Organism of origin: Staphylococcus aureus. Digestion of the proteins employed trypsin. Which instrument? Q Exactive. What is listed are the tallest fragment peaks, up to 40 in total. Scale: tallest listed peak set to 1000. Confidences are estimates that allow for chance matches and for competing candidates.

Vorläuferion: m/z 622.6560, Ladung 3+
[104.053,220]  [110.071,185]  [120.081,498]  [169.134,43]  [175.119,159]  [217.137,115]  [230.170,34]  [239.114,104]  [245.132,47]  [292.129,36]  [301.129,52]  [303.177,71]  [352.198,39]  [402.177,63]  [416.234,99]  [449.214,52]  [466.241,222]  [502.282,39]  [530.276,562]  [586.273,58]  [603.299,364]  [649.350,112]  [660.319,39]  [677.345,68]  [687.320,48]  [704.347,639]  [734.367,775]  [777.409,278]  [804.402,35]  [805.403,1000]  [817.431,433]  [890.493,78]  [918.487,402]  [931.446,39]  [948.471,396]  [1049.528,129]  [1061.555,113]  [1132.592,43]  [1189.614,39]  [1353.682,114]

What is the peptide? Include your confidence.
[TMT6plex]-GENFGALMITHYQR - very high, 99%

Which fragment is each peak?
y1 at 175.119, y2 at 303.177, y3 at 466.241, y4 at 603.299, y5 at 704.347, y6 at 817.431, y7 at 948.471, y8 at 1061.555, y9 at 1132.592, y10 at 1189.614, b2 at 416.234, b3 at 530.276, b4 at 677.345, b5 at 734.367, b6 at 805.403, b7 at 918.487, b8 at 1049.528, y3-NH3 at 449.214, y4-NH3 at 586.273, y5-NH3 at 687.320, y7-NH3 at 931.446, b4-NH3 at 660.319, a3 at 502.282, a4 at 649.350, a6 at 777.409, a7 at 890.493, int LM-CO at 217.137, int TH at 239.114, int LM at 245.132, int YQ at 292.129, int HY at 301.129, int ITH at 352.198, int THY at 402.177, Imm-M at 104.053, Imm-H at 110.071, Imm-F at 120.081, tag ion at 230.170

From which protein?
ABC superfamily ATP binding cassette transporter, ABC protein (sufC, A0A0D1IDK8), residues 194 to 207; number of other genes with the same peptide: 2.